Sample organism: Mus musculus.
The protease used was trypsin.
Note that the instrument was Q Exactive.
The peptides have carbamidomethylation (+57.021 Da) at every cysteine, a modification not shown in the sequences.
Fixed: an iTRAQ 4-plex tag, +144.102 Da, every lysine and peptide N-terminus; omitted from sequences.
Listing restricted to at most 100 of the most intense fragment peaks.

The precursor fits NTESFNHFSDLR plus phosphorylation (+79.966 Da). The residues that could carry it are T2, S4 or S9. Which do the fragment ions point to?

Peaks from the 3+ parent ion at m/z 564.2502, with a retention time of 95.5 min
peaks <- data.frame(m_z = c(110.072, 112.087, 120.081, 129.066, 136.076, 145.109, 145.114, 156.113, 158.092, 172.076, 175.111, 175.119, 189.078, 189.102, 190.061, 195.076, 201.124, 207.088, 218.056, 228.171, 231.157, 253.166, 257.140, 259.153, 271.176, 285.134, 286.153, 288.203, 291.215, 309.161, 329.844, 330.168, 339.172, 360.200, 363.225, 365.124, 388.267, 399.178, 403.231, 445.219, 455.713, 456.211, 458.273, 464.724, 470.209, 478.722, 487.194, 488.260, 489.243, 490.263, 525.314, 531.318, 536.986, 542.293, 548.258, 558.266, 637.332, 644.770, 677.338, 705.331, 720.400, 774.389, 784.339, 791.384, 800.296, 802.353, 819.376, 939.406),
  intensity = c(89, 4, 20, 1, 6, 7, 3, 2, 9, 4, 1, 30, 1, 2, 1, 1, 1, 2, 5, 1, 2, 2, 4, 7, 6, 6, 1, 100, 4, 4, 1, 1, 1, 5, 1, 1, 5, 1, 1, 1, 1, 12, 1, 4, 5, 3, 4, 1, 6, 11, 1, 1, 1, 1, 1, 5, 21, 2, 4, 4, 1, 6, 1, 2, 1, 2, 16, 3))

The answer is S4, corresponding to NTES[+79.9663]FNHFSDLR. b2 at 360.200 and b3 at 489.243: consistent with S4, not with T2. A fit to y4 at 490.263, y5 at 637.332 and y6 at 774.389 is obtained with S4 and not with S9.

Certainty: secure
Identified fragments: 288.203 y2, 110.072 Imm-H, 175.119 y1, 637.332 y5, 120.081 Imm-F, 819.376 b6-98, 490.263 y4, 158.092 y1-17, 259.153 b1, 145.109 whole tag, 774.389 y6, 285.134 int(HF), 271.176 y2-17, 489.243 b3, 558.266 b4-98, 360.200 b2, 705.331 b5-98, 487.194 int(HFSD), 257.140 int(HF-28), 112.087 Imm-R-17, 478.722 b7-98(2+), 231.157 a1, 399.178 int(FNH), 403.231 y3